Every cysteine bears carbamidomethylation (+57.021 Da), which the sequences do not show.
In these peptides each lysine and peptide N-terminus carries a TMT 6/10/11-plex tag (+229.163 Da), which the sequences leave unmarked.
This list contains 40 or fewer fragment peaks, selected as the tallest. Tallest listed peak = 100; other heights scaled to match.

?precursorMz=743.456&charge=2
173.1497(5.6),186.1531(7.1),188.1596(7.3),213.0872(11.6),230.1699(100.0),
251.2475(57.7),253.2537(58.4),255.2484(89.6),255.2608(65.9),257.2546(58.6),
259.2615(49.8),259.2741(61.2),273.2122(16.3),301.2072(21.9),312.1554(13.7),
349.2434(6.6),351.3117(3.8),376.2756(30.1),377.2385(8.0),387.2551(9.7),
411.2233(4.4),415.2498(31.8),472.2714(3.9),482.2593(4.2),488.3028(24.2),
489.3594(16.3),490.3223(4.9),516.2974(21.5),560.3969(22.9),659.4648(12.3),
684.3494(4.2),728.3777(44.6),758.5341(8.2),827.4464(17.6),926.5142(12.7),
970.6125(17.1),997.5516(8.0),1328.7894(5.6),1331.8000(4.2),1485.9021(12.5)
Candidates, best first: {"ANTPDVVALK": 0.99}
Modified residues: only the fixed ones; Chemical formula: C61[13C]8H118N14[15N]2O19; Explained intensity: 47%; Cleavages seen: 8 of 9; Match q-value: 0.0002
Annotated peaks: intact tag (230.1699); a1 (273.2122); b1 (301.2072); int PDV (312.1554); y1 (376.2756); a2 (387.2551); int PDVV (411.2233); b2 (415.2498); int PDVVA (482.2593); a3 (488.3028); y2 (489.3594); b3 (516.2974); y3 (560.3969); y4 (659.4648); b5 (728.3777); y5 (758.5341); b6 (827.4464); b7 (926.5142); y7 (970.6125); b8 (997.5516); precursor (1485.9021)

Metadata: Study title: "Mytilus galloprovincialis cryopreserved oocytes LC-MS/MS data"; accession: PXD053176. organism=Mytilus galloprovincialis. Digestion was done with trypsin. Which instrument? LTQ Orbitrap Elite.